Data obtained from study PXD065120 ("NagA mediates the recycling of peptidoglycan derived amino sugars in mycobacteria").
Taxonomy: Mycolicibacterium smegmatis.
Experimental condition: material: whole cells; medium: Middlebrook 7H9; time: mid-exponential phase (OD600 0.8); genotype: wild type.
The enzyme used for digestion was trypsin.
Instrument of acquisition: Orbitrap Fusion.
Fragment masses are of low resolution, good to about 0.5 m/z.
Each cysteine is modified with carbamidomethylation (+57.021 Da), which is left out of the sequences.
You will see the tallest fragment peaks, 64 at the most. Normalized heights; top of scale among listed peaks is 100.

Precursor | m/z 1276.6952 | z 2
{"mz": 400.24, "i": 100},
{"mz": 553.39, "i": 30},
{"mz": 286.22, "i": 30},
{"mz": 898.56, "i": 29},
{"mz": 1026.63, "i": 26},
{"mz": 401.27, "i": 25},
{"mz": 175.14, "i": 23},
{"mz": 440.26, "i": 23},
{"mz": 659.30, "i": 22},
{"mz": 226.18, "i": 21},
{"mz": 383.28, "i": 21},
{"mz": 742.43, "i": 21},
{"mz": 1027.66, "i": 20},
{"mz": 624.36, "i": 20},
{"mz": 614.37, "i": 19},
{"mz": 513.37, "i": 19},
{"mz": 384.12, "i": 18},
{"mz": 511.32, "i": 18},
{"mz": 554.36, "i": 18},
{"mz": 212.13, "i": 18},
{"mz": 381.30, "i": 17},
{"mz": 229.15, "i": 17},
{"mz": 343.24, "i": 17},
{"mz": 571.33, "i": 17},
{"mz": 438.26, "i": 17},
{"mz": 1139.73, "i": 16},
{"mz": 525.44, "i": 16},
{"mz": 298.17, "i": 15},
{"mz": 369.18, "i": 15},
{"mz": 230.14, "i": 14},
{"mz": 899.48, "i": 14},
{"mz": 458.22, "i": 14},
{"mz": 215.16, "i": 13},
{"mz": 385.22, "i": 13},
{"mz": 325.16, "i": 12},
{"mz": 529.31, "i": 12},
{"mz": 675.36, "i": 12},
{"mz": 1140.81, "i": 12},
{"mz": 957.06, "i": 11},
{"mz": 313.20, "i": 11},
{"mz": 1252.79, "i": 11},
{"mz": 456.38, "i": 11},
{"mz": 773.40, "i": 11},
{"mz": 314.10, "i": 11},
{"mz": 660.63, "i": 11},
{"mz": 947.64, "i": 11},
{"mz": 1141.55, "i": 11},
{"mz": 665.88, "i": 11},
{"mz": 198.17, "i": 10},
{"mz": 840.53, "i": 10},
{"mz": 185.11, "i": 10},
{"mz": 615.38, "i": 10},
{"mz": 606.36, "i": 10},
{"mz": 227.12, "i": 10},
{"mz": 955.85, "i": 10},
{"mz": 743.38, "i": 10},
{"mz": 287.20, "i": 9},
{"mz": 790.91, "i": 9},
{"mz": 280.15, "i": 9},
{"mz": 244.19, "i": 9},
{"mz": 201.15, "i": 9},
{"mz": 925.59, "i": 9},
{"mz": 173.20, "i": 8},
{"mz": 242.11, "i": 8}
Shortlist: {"DLGATLAPQSAFQLLQGVQTLPQR": 0.99}
PTMs: none | Molecular formula: C113H186N32O35 | Calculated monoisotopic mass: 2551.3758 Da | Bond coverage: 12 of 23 | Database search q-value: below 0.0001 | Protein's organism: Mycolicibacterium smegmatis | Neutral mass: 2551.376 Da
Marked peaks:
ion	m/z
y3	400.24
b6-18	553.39
b3 or y2-17	286.22
y8	898.56
y9	1026.63
y3 iso1	401.27
y1	175.14
b5-18	440.26
y6	742.43
y9 iso1	1027.66
b7-18	624.36
y5	614.37
y4	513.37
b2	229.15
b6	571.33
y10	1139.73
y8 iso1	899.48
b5	458.22
y10 iso1	1140.81
y11	1252.79
y5 iso1	615.38
y6 iso1	743.38
a2	201.15